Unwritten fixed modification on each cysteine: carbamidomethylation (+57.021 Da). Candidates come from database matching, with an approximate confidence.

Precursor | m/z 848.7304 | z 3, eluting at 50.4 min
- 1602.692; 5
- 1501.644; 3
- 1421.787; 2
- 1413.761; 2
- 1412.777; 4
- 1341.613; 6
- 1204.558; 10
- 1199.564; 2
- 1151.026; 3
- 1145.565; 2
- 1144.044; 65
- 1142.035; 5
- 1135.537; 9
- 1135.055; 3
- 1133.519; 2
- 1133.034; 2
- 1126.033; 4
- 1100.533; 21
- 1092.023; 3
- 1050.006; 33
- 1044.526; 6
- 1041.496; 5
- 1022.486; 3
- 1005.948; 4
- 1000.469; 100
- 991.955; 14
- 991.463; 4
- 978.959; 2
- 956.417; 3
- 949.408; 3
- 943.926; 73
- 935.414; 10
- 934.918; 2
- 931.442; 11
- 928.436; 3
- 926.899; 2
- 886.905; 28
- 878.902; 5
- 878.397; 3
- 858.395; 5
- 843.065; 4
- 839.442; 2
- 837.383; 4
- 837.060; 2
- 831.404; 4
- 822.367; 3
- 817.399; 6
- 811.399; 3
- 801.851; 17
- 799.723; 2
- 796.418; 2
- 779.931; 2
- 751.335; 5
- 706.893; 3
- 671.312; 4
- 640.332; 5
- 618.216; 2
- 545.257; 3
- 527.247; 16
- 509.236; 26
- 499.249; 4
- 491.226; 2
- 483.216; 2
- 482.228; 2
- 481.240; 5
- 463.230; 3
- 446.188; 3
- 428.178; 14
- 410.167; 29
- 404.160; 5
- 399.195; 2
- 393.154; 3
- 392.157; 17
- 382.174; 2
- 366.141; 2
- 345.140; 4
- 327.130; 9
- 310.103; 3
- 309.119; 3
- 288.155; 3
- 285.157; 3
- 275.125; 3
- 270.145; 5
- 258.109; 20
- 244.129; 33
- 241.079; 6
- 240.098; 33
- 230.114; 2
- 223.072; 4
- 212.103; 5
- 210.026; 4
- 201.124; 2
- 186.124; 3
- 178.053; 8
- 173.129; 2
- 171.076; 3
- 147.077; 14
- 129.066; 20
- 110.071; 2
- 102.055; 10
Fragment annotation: 147.077: y1; 244.129: y2; 404.160: y3; 817.399: y7; 931.442: y8; 1044.526: y9; 1204.558: y10; 1341.613: y11; 671.312: y11 2+; 1501.644: y12; 751.335: y12 2+; 1602.692: y13; 801.851: y13 2+; 858.395: y14 2+; 886.905: y15 2+; 943.926: y16 2+; 1000.469: y17 2+; 1050.006: y18 2+; 1100.533: y19 2+; 1144.044: y20 2+; 258.109: b2; 345.140: b3; 446.188: b4; 545.257: b5; 1151.026: b20 2+; 1199.564: b21 2+; 129.066: y1-H2O; 878.397: y15-NH3 2+; 934.918: y16-H2O 2+; 935.414: y16-NH3 2+; 991.463: y17-H2O 2+; 991.955: y17-NH3 2+; 1041.496: y18-NH3 2+; 1135.537: y20-NH3 2+; 240.098: b2-H2O; 241.079: b2-NH3; 327.130: b3-H2O; 428.178: b4-H2O; 527.247: b5-H2O; 640.332: b6-H2O; 811.399: b8-H2O; 1142.035: b20-H2O 2+; 102.055: a1; 230.114: a2; 173.129: TV-CO internal; 201.124: TV internal; 270.145: STV-H2O internal; 285.157: ING internal; 288.155: STV internal; 110.071: Imm-H; 878.902: y15-NH3 2+ M+1
Best candidate: EQSTVINGITCHCINGRLSCPQ, probability 99%
Chemical formula: C102H170N34O36S3
Error: +0.6 ppm
Bond coverage: 17 of 21
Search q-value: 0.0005
Source protein: Mucin-6 (MUC6, Q6W4X9)
Organism: Homo sapiens
Measured neutral mass: 2543.169 Da
Stretches of unproven order: E1-Q2, G16-S19

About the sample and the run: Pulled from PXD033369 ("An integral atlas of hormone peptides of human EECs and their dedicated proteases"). organism=Homo sapiens. Recorded for this sample: genotype: wild type. Was there a digestion step? No, the peptides were measured without protease treatment. Analysis was carried out on Orbitrap Exploris 480.